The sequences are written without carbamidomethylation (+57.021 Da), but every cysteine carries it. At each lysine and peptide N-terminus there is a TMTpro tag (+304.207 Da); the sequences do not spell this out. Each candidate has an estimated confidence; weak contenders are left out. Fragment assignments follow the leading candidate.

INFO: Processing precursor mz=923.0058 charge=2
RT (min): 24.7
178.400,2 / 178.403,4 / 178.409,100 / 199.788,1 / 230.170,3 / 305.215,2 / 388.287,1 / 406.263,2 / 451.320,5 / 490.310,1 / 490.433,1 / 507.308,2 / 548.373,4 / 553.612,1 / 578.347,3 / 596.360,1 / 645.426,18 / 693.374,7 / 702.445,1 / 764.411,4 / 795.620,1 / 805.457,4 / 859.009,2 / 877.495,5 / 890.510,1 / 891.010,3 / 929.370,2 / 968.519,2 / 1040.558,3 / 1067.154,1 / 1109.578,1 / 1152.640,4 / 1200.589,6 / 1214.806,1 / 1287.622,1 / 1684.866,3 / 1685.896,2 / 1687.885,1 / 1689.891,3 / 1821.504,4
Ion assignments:
451.320,y1 +K
548.373,y2 +P
645.426,y3 +P
805.457,y4 +C
968.519,y5 +Y
1152.640,y7 +AI
406.263,b1 +T
507.308,b2 +T
578.347,b3 +A
693.374,b4 +N(deam)
764.411,b5 +A
877.495,b6 +I
1040.558,b7 +Y
1200.589,b8 +C
305.215,whole tag
Sequence: TTAN(deam)AIYCPPK 0.99
Modified residues: deamidation on N4 | Chemical formula: C70[13C]14H135N15[15N]4O24S | Monoisotopic mass: 1843.9999 Da | Share of listed intensity explained: 33% | Cleavages seen: 10 of 10 | Protein match: 26S proteasome non-ATPase regulatory subunit 11 (PSMD11, O00231) | Species: Homo sapiens | Precursor neutral mass: 1843.997 Da | Residues whose order the peaks leave open: none

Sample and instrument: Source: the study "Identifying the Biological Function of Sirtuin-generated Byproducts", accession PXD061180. Sample source (organism): Homo sapiens. Sample conditions: strain: HCT116; material: cell lysate; extract: soluble fraction after 48-58 °C heat gradient; multiplexed treatments: water control, O-acetyl-ADP-ribose, ADP-ribose, nicotinamide, NAD, AMP (1 mM each). Cleaved with trypsin. The measurements used Orbitrap Fusion Lumos as the mass spectrometer and HCD for fragmentation.